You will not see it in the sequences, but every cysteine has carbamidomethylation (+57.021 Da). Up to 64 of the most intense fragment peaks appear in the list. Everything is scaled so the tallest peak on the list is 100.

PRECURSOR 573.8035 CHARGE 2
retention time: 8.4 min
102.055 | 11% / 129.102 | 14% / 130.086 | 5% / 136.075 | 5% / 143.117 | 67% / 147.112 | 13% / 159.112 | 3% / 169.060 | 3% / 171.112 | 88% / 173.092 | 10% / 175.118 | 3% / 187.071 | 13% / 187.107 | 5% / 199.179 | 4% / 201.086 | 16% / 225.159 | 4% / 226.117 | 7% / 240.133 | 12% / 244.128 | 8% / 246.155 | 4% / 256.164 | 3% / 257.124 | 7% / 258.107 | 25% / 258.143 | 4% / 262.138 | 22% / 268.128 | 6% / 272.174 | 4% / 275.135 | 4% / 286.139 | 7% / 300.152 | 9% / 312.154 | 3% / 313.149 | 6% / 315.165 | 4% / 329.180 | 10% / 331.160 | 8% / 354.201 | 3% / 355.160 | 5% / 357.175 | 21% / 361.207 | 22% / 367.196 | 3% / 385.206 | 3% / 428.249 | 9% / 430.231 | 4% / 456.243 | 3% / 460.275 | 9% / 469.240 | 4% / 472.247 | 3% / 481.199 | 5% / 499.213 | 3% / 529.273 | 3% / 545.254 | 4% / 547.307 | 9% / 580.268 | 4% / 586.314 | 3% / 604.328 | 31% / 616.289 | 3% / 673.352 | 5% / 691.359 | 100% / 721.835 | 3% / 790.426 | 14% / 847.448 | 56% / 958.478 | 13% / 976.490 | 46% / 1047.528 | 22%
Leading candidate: VAQ[Deamidated]GVSGSVVDK
Probability: 99%
Modified residues: deamidation on Q3
Calculated monoisotopic mass: 1145.5928 Da
Precursor mass error: -0.3 ppm
Cleavages seen: 11 of 11
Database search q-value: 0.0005
Protein match: Inosine-5'-monophosphate dehydrogenase (impdh, Q54QQ0)
Observed mass: 1145.592 Da
Order not shown by the fragments: none
Assignments: y7 at 691.359, b2 at 171.112, a2 at 143.117, y9 at 847.448, y10 at 976.490, y6 at 604.328, internal AQ[Deamidated]G at 258.107, y3 at 361.207, y11 at 1047.528, y2 at 262.138, b4 at 357.175, internal AQ[Deamidated] at 201.086, y1-H2O at 129.102, y8 at 790.426, y1 at 147.112, y10-H2O at 958.478, internal Q[Deamidated]G at 187.071, a4 at 329.180, internal AQ[Deamidated]-CO at 173.092, y4 at 460.275, y5 at 547.307, b3 at 300.152, a5 at 428.249, y2-H2O at 244.128, internal VSGS at 331.160, internal Q[Deamidated]GV at 286.139, y1-NH3 at 130.086, internal VS at 187.107, y7-H2O at 673.352, internal VS-CO at 159.112, b5 at 456.243, y6-H2O at 586.314

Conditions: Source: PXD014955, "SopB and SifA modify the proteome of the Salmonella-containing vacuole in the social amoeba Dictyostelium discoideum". Species in the dataset: Dictyostelium discoideum and Salmonella enterica subsp. enterica serovar Typhimurium str. 14028S. The sample: fraction: gel slice 5. Peptides were produced with trypsin as the protease. Instrument used: Q Exactive. Fragmentation used: HCD.